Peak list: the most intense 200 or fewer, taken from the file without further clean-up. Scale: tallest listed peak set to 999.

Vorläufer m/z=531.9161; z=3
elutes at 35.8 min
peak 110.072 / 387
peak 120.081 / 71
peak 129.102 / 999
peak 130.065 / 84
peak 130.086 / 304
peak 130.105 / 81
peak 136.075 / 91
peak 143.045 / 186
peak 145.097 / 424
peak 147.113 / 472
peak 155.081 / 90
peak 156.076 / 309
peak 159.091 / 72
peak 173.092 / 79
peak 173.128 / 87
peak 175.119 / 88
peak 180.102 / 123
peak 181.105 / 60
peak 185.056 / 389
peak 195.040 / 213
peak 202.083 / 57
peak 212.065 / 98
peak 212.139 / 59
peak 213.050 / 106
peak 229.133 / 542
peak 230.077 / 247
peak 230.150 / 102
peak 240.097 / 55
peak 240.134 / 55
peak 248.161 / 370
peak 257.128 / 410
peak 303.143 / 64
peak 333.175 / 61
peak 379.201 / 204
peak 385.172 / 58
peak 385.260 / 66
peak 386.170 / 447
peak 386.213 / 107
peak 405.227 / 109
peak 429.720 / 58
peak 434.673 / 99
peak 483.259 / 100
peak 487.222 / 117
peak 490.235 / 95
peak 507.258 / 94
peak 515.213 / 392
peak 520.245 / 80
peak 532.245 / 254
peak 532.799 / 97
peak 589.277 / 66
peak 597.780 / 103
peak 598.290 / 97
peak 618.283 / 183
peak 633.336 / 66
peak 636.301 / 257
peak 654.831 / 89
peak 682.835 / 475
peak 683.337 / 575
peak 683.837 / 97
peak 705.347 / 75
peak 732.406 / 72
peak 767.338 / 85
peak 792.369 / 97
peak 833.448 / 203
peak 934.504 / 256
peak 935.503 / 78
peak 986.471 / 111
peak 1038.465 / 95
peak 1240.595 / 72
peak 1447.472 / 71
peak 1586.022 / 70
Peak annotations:
mz,ion
129.102,y1-18
683.337,y12^2+i
682.835,y12^2
147.113,y1
248.161,y2
130.086,y1-17
636.301,y5
230.077,b2
379.201,y3
618.283,y5-18
213.050,b2-17
597.780,y10^2
230.150,y2-18
212.065,b2-18
683.837,y12^2+2i
1038.465,y9
490.235,y4-17
507.258,y4
767.338,y6
130.105,y1-18+i
589.277,y10-17^2
202.083,a2
Proposed peptides: {"DNGIRPSSMEQMTK": "secure"}
Formula: C63H108N20O24S2
Error: -1.4 ppm
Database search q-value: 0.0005
Precursor neutral mass: 1592.726 Da
Probable second peptide in the scan: KTTVLDVMR/2 at m/z 531.80, with y1 175.119, y3 405.227, y5 633.336, y6 732.406, y7 833.448, y8 934.504

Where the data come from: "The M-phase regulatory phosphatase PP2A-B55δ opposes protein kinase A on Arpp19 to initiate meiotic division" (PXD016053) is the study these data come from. The sample was sourced from Xenopus laevis. Digestion was done with trypsin. Acquisition was done on Q Exactive Plus.